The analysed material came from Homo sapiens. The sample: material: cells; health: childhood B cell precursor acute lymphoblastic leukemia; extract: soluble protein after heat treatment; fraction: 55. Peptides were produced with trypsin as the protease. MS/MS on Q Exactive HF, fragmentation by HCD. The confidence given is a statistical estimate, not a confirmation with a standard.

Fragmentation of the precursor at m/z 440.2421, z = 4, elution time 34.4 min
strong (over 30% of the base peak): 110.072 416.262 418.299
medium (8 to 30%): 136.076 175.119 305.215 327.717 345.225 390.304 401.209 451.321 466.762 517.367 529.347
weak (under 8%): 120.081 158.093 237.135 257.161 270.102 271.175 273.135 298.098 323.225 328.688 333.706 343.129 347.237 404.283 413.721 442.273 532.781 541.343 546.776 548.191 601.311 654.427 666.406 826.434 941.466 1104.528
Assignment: (tmtpro)-IVHYDC(cam)HLAAVR (confidence 99%)
Monoisotopic mass: 1756.9367 Da | Precursor error: +1.4 ppm | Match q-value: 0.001 | Organism: Homo sapiens | Precursor neutral mass: 1756.939 Da | Peptide ends: one end was not made by the enzyme | Order taken from the database: A10-V11
Fragment annotation:
ion	m/z
y1	175.119
y3	345.225
y4	416.262
y5	529.347
y6	666.406
y6²⁺	333.706
y7	826.434
y7²⁺	413.721
y8	941.466
y9	1104.528
b1	418.299
b2	517.367
b3	654.427
b3²⁺	327.717
b5²⁺	466.762
b6²⁺	546.776
y1-NH3	158.093
y2-NH3	257.161
a1	390.304
internal VH	237.135
internal C(cam)H-CO	270.102
internal C(cam)H	298.098
imm(H)	110.072
imm(Y)	136.076
cleaved tag	305.215